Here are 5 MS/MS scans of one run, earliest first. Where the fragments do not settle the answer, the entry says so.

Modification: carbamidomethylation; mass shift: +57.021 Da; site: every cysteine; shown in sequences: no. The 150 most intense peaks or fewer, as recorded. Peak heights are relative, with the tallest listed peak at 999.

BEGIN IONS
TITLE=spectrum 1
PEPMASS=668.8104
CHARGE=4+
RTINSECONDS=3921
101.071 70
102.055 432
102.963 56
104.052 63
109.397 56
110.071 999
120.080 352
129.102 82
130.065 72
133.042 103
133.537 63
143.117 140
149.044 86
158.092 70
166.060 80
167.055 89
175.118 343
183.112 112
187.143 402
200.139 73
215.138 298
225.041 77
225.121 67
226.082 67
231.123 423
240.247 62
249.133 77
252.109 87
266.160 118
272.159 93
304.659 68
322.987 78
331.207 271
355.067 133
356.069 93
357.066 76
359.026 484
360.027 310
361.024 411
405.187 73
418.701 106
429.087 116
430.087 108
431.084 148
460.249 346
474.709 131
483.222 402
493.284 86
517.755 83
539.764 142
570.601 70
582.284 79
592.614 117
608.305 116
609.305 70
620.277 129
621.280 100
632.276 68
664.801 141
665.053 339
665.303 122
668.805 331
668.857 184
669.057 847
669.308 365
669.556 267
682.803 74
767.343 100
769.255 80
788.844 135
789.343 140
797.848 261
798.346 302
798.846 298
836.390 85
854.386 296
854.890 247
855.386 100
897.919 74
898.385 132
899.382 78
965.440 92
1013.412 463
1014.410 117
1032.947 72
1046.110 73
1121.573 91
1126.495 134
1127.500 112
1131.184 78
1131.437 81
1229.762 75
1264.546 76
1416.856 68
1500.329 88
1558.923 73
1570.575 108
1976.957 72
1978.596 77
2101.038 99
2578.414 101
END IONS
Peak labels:
102.055 → Imm-E
104.052 → Imm-M
110.071 → Imm-H
120.080 → Imm-F
133.042 → Imm-C(cam)
158.092 → y1-NH3
175.118 → y1
249.133 → b2-NH3
252.109 → internal HN
266.160 → b2
304.659 → b5 2+
331.207 → y3
418.701 → b8 2+
460.249 → y4
474.709 → b9-NH3 2+
483.222 → b9 2+
493.284 → b4
539.764 → b10 2+
608.305 → b5
609.305 → b5 isotope
620.277 → y5
621.280 → y5 isotope
632.276 → y10 2+
668.805 → precursor 4+
669.057 → precursor 4+ isotope
669.308 → precursor 4+ 2nd isotope
669.556 → precursor 4+ 3rd isotope
682.803 → y11 2+
767.343 → y6
788.844 → y13-H2O 2+
789.343 → y13-H2O 2+ isotope
797.848 → y13 2+
798.346 → y13 2+ isotope
798.846 → y13 2+ 2nd isotope
836.390 → b8
854.386 → y14 2+
854.890 → y14 2+ isotope
855.386 → y14 2+ 2nd isotope
898.385 → y7
899.382 → y7 isotope
965.440 → b9
1013.412 → y8
1014.410 → y8 isotope
1032.947 → y18 2+
1126.495 → y9
1127.500 → y9 isotope
Hits:
#1 KHNLN(deam)GGNELETTHIDMFCEGVR, strong
Mods: deamidation on N5
Cleavages seen: 16 of 22
Precursor neutral mass: 2671.212 Da

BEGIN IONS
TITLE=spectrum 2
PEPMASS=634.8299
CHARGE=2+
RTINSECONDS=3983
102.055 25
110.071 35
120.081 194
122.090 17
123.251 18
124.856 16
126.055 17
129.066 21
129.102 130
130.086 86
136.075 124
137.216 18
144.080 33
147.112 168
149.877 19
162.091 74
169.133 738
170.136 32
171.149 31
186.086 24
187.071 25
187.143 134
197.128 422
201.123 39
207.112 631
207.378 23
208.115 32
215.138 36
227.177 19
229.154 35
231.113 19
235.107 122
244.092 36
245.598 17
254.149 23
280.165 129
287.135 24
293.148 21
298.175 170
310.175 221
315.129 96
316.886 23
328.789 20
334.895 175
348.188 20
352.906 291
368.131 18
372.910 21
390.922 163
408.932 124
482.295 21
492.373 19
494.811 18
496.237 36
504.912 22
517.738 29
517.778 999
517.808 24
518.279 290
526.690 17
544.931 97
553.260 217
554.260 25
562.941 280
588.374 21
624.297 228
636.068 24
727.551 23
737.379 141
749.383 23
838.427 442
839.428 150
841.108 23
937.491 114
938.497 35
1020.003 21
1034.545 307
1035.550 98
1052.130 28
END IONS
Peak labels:
102.055 → Imm-E
120.081 → Imm-F
129.066 → internal AG
129.102 → y1-H2O
130.086 → y1-NH3
136.075 → Imm-Y
147.112 → y1
169.133 → internal PV-CO
170.136 → internal PV-CO isotope
186.086 → internal AGG
187.071 → internal GE
187.143 → internal TI-CO
197.128 → internal PV
201.123 → internal VT
207.112 → a2
208.115 → a2 isotope
215.138 → internal TI
235.107 → b2
244.092 → internal GGE
280.165 → internal PVT-H2O
293.148 → y2-NH3
298.175 → internal PVT
310.175 → y2
315.129 → internal AGGE
482.295 → internal PVTIA
496.237 → y4
517.778 → y10 2+
518.279 → y10 2+ isotope
553.260 → y5
554.260 → y5 isotope
624.297 → y6
737.379 → y7
838.427 → y8
839.428 → y8 isotope
937.491 → y9
938.497 → y9 isotope
1034.545 → y10
1035.550 → y10 isotope
Hits:
#1 SFPVTIAGGEYK, very strong
Mods: none
Cleavages seen: 9 of 11
Precursor neutral mass: 1267.645 Da

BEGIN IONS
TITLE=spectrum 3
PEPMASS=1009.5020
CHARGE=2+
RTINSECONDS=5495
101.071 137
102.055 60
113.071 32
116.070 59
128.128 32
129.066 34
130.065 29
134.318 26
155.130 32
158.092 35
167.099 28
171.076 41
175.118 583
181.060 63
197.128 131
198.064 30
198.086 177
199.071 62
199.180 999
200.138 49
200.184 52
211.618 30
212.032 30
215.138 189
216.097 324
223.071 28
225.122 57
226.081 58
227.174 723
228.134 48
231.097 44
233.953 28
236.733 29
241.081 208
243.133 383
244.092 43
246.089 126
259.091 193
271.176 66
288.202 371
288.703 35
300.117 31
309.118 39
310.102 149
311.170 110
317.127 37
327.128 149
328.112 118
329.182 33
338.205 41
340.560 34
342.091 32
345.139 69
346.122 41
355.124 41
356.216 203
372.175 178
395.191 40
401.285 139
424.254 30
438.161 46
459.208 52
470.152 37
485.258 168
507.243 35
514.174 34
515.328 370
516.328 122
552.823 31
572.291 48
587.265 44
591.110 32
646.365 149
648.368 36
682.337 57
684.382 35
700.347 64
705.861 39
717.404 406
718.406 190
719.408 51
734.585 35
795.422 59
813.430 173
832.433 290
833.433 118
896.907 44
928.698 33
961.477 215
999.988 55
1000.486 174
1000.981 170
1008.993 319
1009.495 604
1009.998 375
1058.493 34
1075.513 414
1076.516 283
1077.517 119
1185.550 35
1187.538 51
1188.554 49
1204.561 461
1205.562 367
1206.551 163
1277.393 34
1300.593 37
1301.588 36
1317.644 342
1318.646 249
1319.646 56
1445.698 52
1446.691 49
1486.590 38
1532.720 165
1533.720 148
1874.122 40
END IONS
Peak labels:
101.071 → Imm-Q
102.055 → Imm-E
158.092 → y1-NH3
175.118 → y1
198.086 → internal SQ-H2O
199.180 → a2
200.138 → internal NI-CO
200.184 → a2 isotope
215.138 → internal LE-CO
216.097 → internal SQ
225.122 → internal LE-H2O
226.081 → internal EN-H2O
227.174 → b2
228.134 → internal NI
231.097 → internal EE-CO
241.081 → internal EE-H2O
243.133 → internal LE
244.092 → internal EN
246.089 → internal MN
259.091 → internal EE
271.176 → y2-NH3
288.202 → y2
311.170 → internal SQL-H2O
317.127 → internal AMN
327.128 → internal ESQ-H2O
328.112 → internal EES-H2O
329.182 → internal SQL
338.205 → b3-H2O
345.139 → internal ESQ
346.122 → internal EES
356.216 → b3
372.175 → internal LEE
401.285 → y3
459.208 → internal LEES
485.258 → b4
515.328 → y4
516.328 → y4 isotope
572.291 → b5
646.365 → y5
682.337 → b6-H2O
700.347 → b6
717.404 → y6
718.406 → y6 isotope
719.408 → y6 2nd isotope
795.422 → b7-H2O
813.430 → b7
832.433 → y7
833.433 → y7 isotope
961.477 → y8
999.988 → precursor-H2O 2+
1000.486 → precursor-NH3 2+
1000.981 → precursor-NH3 2+ isotope
1008.993 → precursor 2+
1009.495 → precursor 2+ isotope
1009.998 → precursor 2+ 2nd isotope
1058.493 → y9-NH3
1075.513 → y9
1076.516 → y9 isotope
1077.517 → y9 2nd isotope
1185.550 → b10
1187.538 → y10-NH3
1204.561 → y10
1205.562 → y10 isotope
1300.593 → b11
1301.588 → b11 isotope
1317.644 → y11
1318.646 → y11 isotope
1319.646 → y11 2nd isotope
1445.698 → y12
1446.691 → y12 isotope
1532.720 → y13
1533.720 → y13 isotope
Hits:
#1 LLEESQLENEDAMNILR via the M+1 peak, very strong
Mods: none
Cleavages seen: 15 of 16
Precursor neutral mass: 2016.989 Da (M+1 peak)

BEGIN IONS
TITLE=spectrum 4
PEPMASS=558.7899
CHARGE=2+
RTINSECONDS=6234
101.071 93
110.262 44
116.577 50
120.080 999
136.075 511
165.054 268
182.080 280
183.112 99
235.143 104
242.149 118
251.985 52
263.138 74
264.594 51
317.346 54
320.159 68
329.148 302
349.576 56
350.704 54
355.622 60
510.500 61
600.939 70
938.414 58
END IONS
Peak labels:
101.071 → Imm-Q
120.080 → Imm-F
136.075 → Imm-Y
182.080 → y1
235.143 → a2
242.149 → internal LQ
263.138 → b2
320.159 → b3
329.148 → y2
Hits:
#1 VYGVGALQFY, moderate
Precursor neutral mass: 1115.565 Da

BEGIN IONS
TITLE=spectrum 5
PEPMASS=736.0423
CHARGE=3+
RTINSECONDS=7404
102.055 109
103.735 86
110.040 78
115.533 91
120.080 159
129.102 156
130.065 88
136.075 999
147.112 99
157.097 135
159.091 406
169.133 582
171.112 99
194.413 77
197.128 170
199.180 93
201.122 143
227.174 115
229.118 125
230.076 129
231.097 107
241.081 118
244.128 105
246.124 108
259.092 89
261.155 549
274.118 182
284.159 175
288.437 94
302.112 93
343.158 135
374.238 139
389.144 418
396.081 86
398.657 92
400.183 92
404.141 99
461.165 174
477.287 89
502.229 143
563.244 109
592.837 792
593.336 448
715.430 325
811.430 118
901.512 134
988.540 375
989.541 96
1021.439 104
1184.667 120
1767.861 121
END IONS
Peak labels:
102.055 → a1
129.102 → y1-H2O
136.075 → Imm-Y
147.112 → y1
159.091 → Imm-W
169.133 → internal PV-CO
171.112 → internal GL
197.128 → internal PV
199.180 → internal LL-CO
201.122 → internal LS
227.174 → internal LL
229.118 → internal DL
230.076 → internal ND
231.097 → a2
241.081 → b2-H2O
244.128 → y2-NH3
246.124 → internal SW-CO
259.092 → b2
261.155 → y2
274.118 → internal SW
284.159 → internal SPV
302.112 → internal WD
343.158 → internal LND
374.238 → y3
389.144 → internal SWD
400.183 → internal GLND
404.141 → b3-H2O
461.165 → b4-H2O
502.229 → internal SWDL
592.837 → y10 2+
593.336 → y10 2+ isotope
715.430 → y6
901.512 → y7
988.540 → y8
989.541 → y8 isotope
1021.439 → b9
1184.667 → y10
Hits:
#1 EEYGLNDLSPVSWDLLINK via the M+1 peak, strong
Mods: none
Cleavages seen: 8 of 18
Precursor neutral mass: 2205.105 Da (M+1 peak)

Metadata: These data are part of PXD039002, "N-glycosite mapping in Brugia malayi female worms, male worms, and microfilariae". Sample origin: Brugia malayi. Cleaved with trypsin. Instrument used: Q Exactive. Fragmentation used: HCD.